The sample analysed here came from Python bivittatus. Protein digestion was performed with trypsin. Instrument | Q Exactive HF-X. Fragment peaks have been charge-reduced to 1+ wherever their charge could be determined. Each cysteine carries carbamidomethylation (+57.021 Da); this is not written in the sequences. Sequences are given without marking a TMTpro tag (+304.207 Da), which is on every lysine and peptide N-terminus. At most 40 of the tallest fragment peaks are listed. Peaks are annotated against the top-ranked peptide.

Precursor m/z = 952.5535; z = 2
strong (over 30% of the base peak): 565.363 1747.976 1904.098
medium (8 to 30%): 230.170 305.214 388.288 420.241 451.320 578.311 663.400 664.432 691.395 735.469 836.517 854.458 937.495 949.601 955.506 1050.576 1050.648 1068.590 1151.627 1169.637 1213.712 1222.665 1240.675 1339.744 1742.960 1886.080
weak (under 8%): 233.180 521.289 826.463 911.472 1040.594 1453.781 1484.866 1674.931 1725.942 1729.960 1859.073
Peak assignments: tag ion (305.214), b1 (420.241), y1 (451.320), b2 (521.289), y2 (565.363), b3 (578.311), a4 (663.400), y3 (664.432), b4 (691.395), y4 (735.469), a5 (826.463), y5 (836.517), b5 (854.458), b6-H2O (937.495), y6 (949.601), b6 (955.506), a7 (1040.594), b7-H2O (1050.576), y7 (1050.648), b7 (1068.590), b8-H2O (1151.627), b8 (1169.637), y8 (1213.712), b9-H2O (1222.665), b9 (1240.675), b10 (1339.744), b11 (1453.781), y11 (1484.866), prec (1904.098)
Putative peptide: DTGLYTITAVNK, very high, 99%
Formula: C73[13C]14H144N16[15N]4O26
Theoretical neutral mass: 1903.0912 Da
Error: +0.7 ppm
Backbone bonds with an ion: 11 of 11
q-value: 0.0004
Protein's organism: Python bivittatus
Residues the ladder does not order: none